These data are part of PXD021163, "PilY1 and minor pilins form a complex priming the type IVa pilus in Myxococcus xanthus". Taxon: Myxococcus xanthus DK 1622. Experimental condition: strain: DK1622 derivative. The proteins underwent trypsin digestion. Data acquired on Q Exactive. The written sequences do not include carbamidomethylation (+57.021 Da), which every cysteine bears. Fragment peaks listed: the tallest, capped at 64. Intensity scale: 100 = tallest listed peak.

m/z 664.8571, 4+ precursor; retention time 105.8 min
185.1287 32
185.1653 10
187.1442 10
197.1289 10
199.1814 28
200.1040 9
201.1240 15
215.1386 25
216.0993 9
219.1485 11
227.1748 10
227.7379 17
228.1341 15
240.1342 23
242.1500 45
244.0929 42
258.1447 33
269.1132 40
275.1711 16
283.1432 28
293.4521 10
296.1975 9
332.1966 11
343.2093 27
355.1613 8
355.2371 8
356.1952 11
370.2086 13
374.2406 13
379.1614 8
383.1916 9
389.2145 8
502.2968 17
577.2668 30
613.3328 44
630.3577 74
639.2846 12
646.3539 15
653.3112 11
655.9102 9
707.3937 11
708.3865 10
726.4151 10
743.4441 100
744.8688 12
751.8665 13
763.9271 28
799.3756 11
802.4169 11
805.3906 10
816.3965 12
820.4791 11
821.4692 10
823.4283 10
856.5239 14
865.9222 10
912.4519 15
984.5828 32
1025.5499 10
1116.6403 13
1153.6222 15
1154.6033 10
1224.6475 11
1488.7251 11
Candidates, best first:
1. VADQYPMADRDLLLAGALLQQVQK: 90%
Modified residues: none | Elemental formula: C117H194N32O36S | Precursor mass error: -2.3 ppm | Matched intensity: 42% | Backbone bonds with an ion: 9 of 23 | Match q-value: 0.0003 | Protein match: OB-fold nucleic acid binding domain protein (MXAN_2808, Q1D8J8) | Observed mass: 2655.399 Da | Stretches of unproven order: V1-Y5, P6-L13, L14-A15, G16-A17, Q23-K24
Peak identities:
185.1287 32 unassigned
185.1653 10 unassigned
187.1442 10 unassigned
197.1289 10 unassigned
199.1814 28 unassigned
200.1040 9 int(AGA)
201.1240 15 unassigned
215.1386 25 unassigned
216.0993 9 unassigned
219.1485 11 unassigned
227.1748 10 unassigned
227.7379 17 unassigned
228.1341 15 unassigned
240.1342 23 unassigned
242.1500 45 int(LAG)
244.0929 42 unassigned
258.1447 33 a3
269.1132 40 unassigned
275.1711 16 y2
283.1432 28 unassigned
293.4521 10 unassigned
296.1975 9 unassigned
332.1966 11 unassigned
343.2093 27 unassigned
355.1613 8 unassigned
355.2371 8 int(LLQ)
356.1952 11 int(QQV)
370.2086 13 int(LQQ)
374.2406 13 y3
379.1614 8 unassigned
383.1916 9 unassigned
389.2145 8 unassigned
502.2968 17 y4
577.2668 30 b5
613.3328 44 y5-NH3
630.3577 74 y5
639.2846 12 unassigned
646.3539 15 unassigned
653.3112 11 unassigned
655.9102 9 unassigned
707.3937 11 unassigned
708.3865 10 unassigned
726.4151 10 y6-NH3
743.4441 100 y6
744.8688 12 b13++
751.8665 13 unassigned
763.9271 28 unassigned
799.3756 11 unassigned
802.4169 11 unassigned
805.3906 10 unassigned
816.3965 12 unassigned
820.4791 11 unassigned
821.4692 10 unassigned
823.4283 10 unassigned
856.5239 14 y7
865.9222 10 unassigned
912.4519 15 unassigned
984.5828 32 y9
1025.5499 10 unassigned
1116.6403 13 unassigned
1153.6222 15 unassigned
1154.6033 10 unassigned
1224.6475 11 unassigned
1488.7251 11 b13